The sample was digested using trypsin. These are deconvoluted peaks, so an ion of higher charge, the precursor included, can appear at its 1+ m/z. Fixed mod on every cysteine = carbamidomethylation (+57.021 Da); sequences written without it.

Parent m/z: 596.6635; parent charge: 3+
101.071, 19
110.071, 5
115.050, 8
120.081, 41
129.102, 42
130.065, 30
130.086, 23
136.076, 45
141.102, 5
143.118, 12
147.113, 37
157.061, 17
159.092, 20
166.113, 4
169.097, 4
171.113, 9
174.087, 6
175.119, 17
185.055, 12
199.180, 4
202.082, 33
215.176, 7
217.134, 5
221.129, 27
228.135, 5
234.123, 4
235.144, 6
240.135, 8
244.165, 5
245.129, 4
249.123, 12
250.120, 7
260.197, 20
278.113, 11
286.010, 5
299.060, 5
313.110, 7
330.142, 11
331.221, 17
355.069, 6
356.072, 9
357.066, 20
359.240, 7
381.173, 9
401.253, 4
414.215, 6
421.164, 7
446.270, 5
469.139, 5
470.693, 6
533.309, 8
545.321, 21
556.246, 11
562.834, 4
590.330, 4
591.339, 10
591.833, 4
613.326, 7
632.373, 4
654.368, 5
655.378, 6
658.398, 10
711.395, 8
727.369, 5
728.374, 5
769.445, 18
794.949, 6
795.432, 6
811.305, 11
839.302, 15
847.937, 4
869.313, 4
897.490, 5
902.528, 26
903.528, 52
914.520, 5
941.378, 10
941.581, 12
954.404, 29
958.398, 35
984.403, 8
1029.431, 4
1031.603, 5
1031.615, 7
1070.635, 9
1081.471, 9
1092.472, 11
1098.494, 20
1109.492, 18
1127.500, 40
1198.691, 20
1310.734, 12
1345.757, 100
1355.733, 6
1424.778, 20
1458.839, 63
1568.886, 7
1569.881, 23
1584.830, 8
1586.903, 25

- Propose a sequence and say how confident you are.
  - SNQLFQEGLVLLDRR (confidence 99%)

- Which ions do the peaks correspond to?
  175.119 (y1) | 331.221 (y2) | 166.113 (y2(2+)) | 941.581 (y8) | 1070.635 (y9) | 1198.691 (y10) | 1345.757 (y11) | 1458.839 (y12) | 1586.903 (y13) | 202.082 (b2) | 330.142 (b3) | 591.339 (y10-NH3(2+)) | 1568.886 (y13-H2O) | 1569.881 (y13-NH3) | 185.055 (b2-NH3) | 313.110 (b3-NH3) | 174.087 (a2) | 101.071 (Imm-Q) | 120.081 (Imm-F)

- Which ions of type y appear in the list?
  y1, y2, y8, y9, y10, y11, y12 and y13.